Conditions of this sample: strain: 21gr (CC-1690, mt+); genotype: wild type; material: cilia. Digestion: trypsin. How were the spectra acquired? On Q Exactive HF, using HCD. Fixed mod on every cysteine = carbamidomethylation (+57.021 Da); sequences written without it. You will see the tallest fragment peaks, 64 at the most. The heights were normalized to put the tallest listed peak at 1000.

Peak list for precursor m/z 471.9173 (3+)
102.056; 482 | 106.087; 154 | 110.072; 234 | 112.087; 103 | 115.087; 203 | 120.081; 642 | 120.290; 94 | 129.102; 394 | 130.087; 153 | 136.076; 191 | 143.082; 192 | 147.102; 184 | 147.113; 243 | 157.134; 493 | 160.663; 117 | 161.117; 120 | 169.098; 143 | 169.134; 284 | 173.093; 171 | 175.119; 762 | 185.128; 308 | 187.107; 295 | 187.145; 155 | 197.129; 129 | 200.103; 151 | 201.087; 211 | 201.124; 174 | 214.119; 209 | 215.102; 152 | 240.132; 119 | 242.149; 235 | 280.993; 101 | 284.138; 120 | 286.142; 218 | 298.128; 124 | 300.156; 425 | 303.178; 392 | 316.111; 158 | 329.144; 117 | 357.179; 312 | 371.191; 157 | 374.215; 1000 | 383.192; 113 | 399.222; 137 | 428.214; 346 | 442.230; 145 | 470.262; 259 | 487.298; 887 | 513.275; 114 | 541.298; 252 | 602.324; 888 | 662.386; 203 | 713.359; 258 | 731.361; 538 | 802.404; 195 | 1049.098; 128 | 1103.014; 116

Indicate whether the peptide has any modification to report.
No, none to report.

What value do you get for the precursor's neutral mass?
By the relation M = (m/z − 1.00728) × 3, M is 1412.730 Da.

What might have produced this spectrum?
1. LADVAAAAEDLAQR	99%

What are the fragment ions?
175.119 [y1], 303.178 [y2], 374.215 [y3], 487.298 [y4], 602.324 [y5], 731.361 [y6], 802.404 [y7], 185.128 [b2], 300.156 [b3], 399.222 [b4], 470.262 [b5], 541.298 [b6], 713.359 [y6-H2O], 357.179 [y6-H2O++], 157.134 [a2], 115.087 [int AA-CO], 143.082 [int AA], 173.093 [int AE-CO], 187.107 [int DV-CO], 200.103 [int AQ], 201.087 [int AE], 214.119 [int AAA], 215.102 [int DV], 242.149 [int VAA], 286.142 [int ADV], 428.214 [int DLAQ], 102.056 [immonium E], 112.087 [immonium R-NH3]